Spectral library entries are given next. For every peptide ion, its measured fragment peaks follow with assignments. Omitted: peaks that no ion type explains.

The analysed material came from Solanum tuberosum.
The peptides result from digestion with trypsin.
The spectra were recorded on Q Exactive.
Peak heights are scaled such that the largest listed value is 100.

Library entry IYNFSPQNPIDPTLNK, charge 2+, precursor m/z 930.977
120.082: 17 = imm(F); 129.101: 30 = y1-H2O; 136.077: 45 = imm(Y); 326.170: 14 = int(PID); 331.141: 14 = int(NFS-H2O);
340.162: 28 = int(PQN); 349.151: 11 = int(NFS); 363.202: 17 = a3; 374.237: 10 = y3; 391.198: 34 = b3;
426.231: 6 = int(PTLN); 440.213: 10 = int(NPID); 475.286: 4 = y4; 510.270: 7 = a4; 538.270: 5 = b4;
554.324: 11 = y5-H2O; 572.340: 100 = y5; 607.282: 4 = b5-H2O; 618.833: 6 = y11^2+; 625.297: 4 = b5;
665.325: 24 = int(PQNPID); 687.367: 17 = y6; 897.504: 35 = y8; 1011.547: 12 = y9; 1236.658: 28 = y11;
1323.690: 9 = y12
Chance of being right: 0.99

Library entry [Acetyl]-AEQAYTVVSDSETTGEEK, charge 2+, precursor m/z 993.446
102.056: 11 = imm(E); 114.056: 14 = b1; 136.077: 11 = imm(Y); 243.100: 30 = b2; 265.121: 3 = int(YT);
336.156: 2 = int(AYT); 343.164: 4 = a3; 353.150: 4 = b3-H2O; 371.157: 65 = b3; 387.188: 3 = y3-H2O;
424.180: 5 = b4-H2O; 425.166: 2 = b4-NH3; 442.194: 100 = b4; 462.220: 15 = y4; 563.268: 13 = y5;
605.255: 10 = b5; 664.315: 13 = y6; 688.293: 23 = b6-H2O; 706.304: 7 = b6; 787.361: 13 = b7-H2O;
793.356: 4 = y7; 880.389: 12 = y8; 995.413: 8 = y9; 1064.437: 3 = y10-H2O; 1082.449: 24 = y10;
1163.503: 3 = y11-H2O; 1181.517: 25 = y11; 1280.586: 8 = y12; 1381.634: 9 = y13; 1544.700: 4 = y14
Chance of being right: 0.99

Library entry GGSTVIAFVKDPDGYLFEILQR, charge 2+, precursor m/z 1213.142
120.082: 18 = imm(F); 136.077: 9 = imm(Y); 157.108: 6 = y1-H2O; 175.119: 29 = y1; 285.122: 47 = b4-H2O;
318.180: 7 = int(AFV); 332.195: 12 = int(IAF); 374.206: 23 = a5; 384.189: 62 = b5-H2O; 402.201: 39 = b5;
490.267: 10 = int(FVKD); 497.274: 14 = b6-H2O; 515.284: 11 = b6; 529.345: 23 = y4; 568.310: 18 = b7-H2O;
586.320: 18 = b7; 715.377: 17 = b8-H2O; 733.387: 13 = b8; 797.422: 8 = y13^2+; 805.458: 10 = y6;
814.446: 8 = b9-H2O; 832.460: 8 = b9; 918.541: 8 = y7; 956.006: 6 = y16^2+; 1075.578: 25 = b11;
1138.626: 50 = y9; 1350.705: 100 = y11; 1465.731: 27 = y12; 1593.828: 23 = y13; 1692.897: 12 = y14;
1839.968: 9 = y15; 1911.004: 8 = y16
Chance of being right: 0.99

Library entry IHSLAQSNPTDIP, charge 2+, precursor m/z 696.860
110.073: 41 = imm(H); 116.071: 100 = y1; 320.168: 6 = b3-H2O; 338.181: 13 = b3; 427.215: 9 = y4-H2O;
451.265: 7 = b4; 522.304: 21 = b5; 650.363: 22 = b6; 737.393: 10 = b7; 833.425: 22 = b8-H2O;
851.438: 45 = b8; 1164.566: 22 = b11
Chance of being right: 0.99

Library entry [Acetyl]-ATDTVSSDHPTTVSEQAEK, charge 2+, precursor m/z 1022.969
102.055: 6 = imm(E); 110.072: 32 = imm(H); 114.056: 8 = b1; 130.085: 28 = y1-NH3; 147.112: 48 = y1;
187.105: 5 = a2; 189.088: 8 = int(TD-CO); 197.095: 11 = b2-H2O; 215.105: 16 = b2; 217.083: 31 = int(TD);
235.118: 12 = int(HP); 253.095: 5 = int(DH); 258.142: 39 = y2-H2O; 276.156: 28 = y2; 288.154: 5 = int(TVS);
312.119: 29 = b3-H2O; 330.130: 32 = b3; 340.128: 5 = int(SDH); 345.141: 10 = int(SEQ); 347.193: 42 = y3;
403.183: 14 = a4; 413.167: 100 = b4-H2O; 427.157: 12 = int(SSDH); 431.178: 68 = b4; 457.236: 11 = y4-H2O;
458.226: 18 = y4-NH3; 475.251: 26 = y4; 512.236: 74 = b5-H2O; 530.246: 23 = b5; 599.270: 11 = b6-H2O;
604.295: 17 = y5; 613.804: 12 = y11^2+; 617.277: 15 = b6; 691.325: 46 = y6; 714.832: 7 = y13^2+;
758.348: 19 = y14^2+; 790.396: 15 = y7; 858.407: 16 = y16^2+; 891.436: 13 = y8; 915.919: 5 = y17^2+;
928.400: 17 = a9; 956.395: 31 = b9; 966.444: 8 = y18^2+; 992.488: 11 = y9; 1013.962: 23 = p-H2O^2+;
1089.542: 88 = y10; 1154.495: 6 = b11; 1208.587: 5 = y11-H2O; 1226.600: 17 = y11; 1237.536: 6 = b12-H2O;
1336.598: 7 = b13-H2O; 1341.627: 8 = y12; 1354.611: 11 = b13; 1428.659: 10 = y13; 1515.692: 24 = y14;
1570.685: 10 = b15; 1698.749: 7 = b16; 1769.778: 5 = b17; 1898.827: 5 = b18
Chance of being right: 0.99